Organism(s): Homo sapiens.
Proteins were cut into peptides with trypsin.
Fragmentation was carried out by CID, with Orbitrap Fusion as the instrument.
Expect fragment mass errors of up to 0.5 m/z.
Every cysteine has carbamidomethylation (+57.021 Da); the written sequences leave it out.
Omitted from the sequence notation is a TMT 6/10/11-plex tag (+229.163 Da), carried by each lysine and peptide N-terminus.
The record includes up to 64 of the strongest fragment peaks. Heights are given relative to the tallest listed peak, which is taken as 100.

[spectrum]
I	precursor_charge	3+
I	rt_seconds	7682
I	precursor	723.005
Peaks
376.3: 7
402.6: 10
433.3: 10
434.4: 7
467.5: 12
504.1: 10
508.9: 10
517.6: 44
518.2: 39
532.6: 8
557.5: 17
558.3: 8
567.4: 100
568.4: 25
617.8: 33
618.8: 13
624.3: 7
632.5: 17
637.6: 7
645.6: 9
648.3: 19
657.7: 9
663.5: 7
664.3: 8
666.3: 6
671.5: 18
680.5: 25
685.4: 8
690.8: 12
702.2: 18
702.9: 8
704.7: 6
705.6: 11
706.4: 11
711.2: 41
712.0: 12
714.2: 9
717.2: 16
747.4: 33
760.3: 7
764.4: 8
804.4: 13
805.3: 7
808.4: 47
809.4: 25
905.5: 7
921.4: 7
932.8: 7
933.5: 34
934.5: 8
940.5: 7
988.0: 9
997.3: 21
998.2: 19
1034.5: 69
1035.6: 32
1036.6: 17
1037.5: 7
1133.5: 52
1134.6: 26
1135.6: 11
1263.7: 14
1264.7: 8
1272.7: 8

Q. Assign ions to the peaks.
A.
* 648.3 = y5
* 808.4 = y6
* 921.4 = y7
* 1133.5 = y9
* 567.4 = y9++
* 617.8 = y10++
* 711.2 = y12++
* 632.5 = b4
* 747.4 = b5
* 804.4 = b6
* 933.5 = b7
* 1034.5 = b8
* 517.6 = b8++
* 680.5 = b11++
* 760.3 = b12++
* 940.5 = b15++
* 997.3 = b16++
* 508.9 = b8-H2O++
* 557.5 = b9-H2O++
* 671.5 = b11-H2O++
* 988.0 = b16-H2O++
* 905.5 = a7
* 717.2 = parent-H2O+++
* 805.3 = b6 13C
* 809.4 = y6 13C
* 934.5 = b7 13C
* 1035.6 = b8 13C
* 1134.6 = y9 13C

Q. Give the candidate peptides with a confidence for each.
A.
- SPFADGETPDICMDNIR 0.99

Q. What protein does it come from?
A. Protein EVI2B (EVI2B, P34910), residues 242 to 258.

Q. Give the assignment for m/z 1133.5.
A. m/z 1133.5 corresponds to y9, i.e. the last 9 residues (PDICMDNIR), charge 1+.

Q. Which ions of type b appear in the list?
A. b4, b5, b6, b7, b8, b11, b12, b15 and b16.

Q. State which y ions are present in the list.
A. y5, y6, y7, y9, y10 and y12.